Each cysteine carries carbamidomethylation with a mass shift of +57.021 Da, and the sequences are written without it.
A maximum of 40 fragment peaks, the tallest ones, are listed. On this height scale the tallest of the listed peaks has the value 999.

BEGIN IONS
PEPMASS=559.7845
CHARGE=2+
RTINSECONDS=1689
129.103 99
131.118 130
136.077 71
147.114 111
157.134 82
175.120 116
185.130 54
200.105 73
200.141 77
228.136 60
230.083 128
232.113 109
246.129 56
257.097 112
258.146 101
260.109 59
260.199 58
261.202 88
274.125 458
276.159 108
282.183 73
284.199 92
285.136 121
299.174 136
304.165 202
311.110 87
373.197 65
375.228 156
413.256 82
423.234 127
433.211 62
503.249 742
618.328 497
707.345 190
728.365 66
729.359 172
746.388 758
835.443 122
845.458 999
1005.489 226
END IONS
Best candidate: ICVQGKEER (confident, 99%)
Mods: only the fixed ones; Chemical formula: C45H79N15O16S; Explained intensity: 70%; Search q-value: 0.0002; Source protein: Unconventional myosin-VI (MYO6, Q9UM54); Protein positions: 235-243; Precursor neutral mass: 1117.554 Da
Identified fragments: 175.120 -> y1, 200.141 -> internal VQ-CO, 228.136 -> internal VQ, 232.113 -> internal CV-CO, 246.129 -> a2, 258.146 -> internal KE, 260.109 -> internal CV, 274.125 -> b2, 304.165 -> y2, 373.197 -> b3, 413.256 -> internal VQGK, 423.234 -> y7²⁺, 433.211 -> y3, 503.249 -> y8²⁺, 618.328 -> y5, 729.359 -> y6-NH3, 746.388 -> y6, 845.458 -> y7, 1005.489 -> y8

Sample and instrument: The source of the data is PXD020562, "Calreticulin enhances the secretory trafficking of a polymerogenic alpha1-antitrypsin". The sample was prepared from Homo sapiens. Conditions of this sample: strain: Huh7.5; material: hepatoma cells; treatment: transfected with eYFP-ATZ; extract: GFP-Trap pull-down of eYFP-ATZ. Protein cleavage by trypsin. Fragmentation mode: HCD.